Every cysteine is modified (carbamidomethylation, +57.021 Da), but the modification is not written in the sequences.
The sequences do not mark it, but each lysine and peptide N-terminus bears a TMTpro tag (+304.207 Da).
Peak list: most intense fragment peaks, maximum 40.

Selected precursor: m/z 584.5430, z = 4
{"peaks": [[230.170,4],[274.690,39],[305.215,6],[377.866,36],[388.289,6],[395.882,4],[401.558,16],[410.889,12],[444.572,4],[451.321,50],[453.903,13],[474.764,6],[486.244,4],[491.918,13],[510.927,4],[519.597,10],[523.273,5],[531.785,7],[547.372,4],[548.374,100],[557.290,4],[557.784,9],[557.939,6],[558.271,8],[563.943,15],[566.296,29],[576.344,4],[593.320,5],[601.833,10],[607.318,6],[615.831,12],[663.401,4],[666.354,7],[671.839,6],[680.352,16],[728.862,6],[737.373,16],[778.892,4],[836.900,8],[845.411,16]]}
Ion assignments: 451.321 y1 +K; 548.374 y2 +P; 274.690 y2²⁺; 663.401 y3 +D; 576.344 b2 +RD; 474.764 b5²⁺ +RSE; 531.785 b6²⁺ +N; 523.273 b6-NH3²⁺; 566.296 b7-H3PO4²⁺; 615.831 b8-H3PO4²⁺; 680.352 b9-H3PO4²⁺; 737.373 b10-H3PO4²⁺; 845.411 b12-H3PO4²⁺; 305.215 cleaved tag
Top hit: RDRSENS(ph)VENTDPK [0.99]
Formula: C80[13C]14H158N25[15N]4O37P | Precursor error: -1.4 ppm | Intensity explained: 58% | Bonds covered: 6 of 13 | Protein's organism: Plasmodium falciparum

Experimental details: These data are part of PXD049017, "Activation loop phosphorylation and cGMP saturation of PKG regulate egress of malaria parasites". The sample analysed here came from Plasmodium falciparum 3D7. Recorded for this sample: strain: 3D7; material: schizonts; treatment: compound 2 for 2 h then washout for 15 min; extract: phosphopeptides (SMOAC TiO2 and Fe-NTA), high pH reversed-phase fraction; tmt mix: PKG-GFP control, pkg T695A and pkg T695E lines (rapamycin treated), 3 biological x 2 technical replicates; fraction: 4. Digestion was done with trypsin. Tandem mass spectra were obtained on Orbitrap Eclipse by means of HCD fragmentation.